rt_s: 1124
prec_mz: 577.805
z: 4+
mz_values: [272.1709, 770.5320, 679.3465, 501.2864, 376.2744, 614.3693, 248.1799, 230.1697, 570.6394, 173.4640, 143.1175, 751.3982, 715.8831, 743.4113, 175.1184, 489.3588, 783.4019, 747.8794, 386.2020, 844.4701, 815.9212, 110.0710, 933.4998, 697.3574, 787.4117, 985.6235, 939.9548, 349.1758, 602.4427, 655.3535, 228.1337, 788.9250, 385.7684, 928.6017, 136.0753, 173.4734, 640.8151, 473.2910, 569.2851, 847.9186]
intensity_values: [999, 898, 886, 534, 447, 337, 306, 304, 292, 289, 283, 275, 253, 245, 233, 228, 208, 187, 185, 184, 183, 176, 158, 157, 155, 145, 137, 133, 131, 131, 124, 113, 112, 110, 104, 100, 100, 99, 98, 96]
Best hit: (+229.16)-DGVIEATIDREHGYM(+15.99)K(+229.16) (prob. 99%)
PTMs: a TMT 6/10/11-plex tag on the N-terminus, oxidation on M15 and a TMT 6/10/11-plex tag on K16 | Calculated monoisotopic mass: 2307.1935 Da | Share of listed intensity explained: 34% | Bond coverage: 8 of 15 | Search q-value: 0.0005 | Protein: 26S proteasome regulatory subunit-like protein (CTHT_0016490, G0S2A0) | Precursor neutral mass: 2307.191 Da | Order not shown by the fragments: D1-V3, D9-H12, G13-M15
Peak labels:
376.2744 → y_1
640.8151 → y_8 2+
697.3574 → y_9 2+
747.8794 → y_10 2+
847.9186 → y_12 2+
501.2864 → b_3
614.3693 → b_4
743.4113 → b_5
783.4019 → b_12 2+
715.8831 → y_10-CH4SO 2+
815.9212 → y_12-CH4SO 2+
473.2910 → a_3
110.0710 → immonium H
136.0753 → immonium Y
230.1697 → whole tag

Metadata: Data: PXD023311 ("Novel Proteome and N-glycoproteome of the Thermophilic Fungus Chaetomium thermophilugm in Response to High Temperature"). Material from Thermochaetoides thermophila was analysed. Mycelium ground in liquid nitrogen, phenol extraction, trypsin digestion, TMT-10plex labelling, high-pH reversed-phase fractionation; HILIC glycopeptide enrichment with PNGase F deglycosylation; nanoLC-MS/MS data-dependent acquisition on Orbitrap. Sample details: strain: CGMCC 3.17990; material: mycelium; medium: CCM medium; time: 3 days growth; temperature: 30, 50 and 55 °C mixed in one TMT set; fraction: 12. enzyme=trypsin. The fragmentation method was HCD, and the measurements were made on Q Exactive Plus.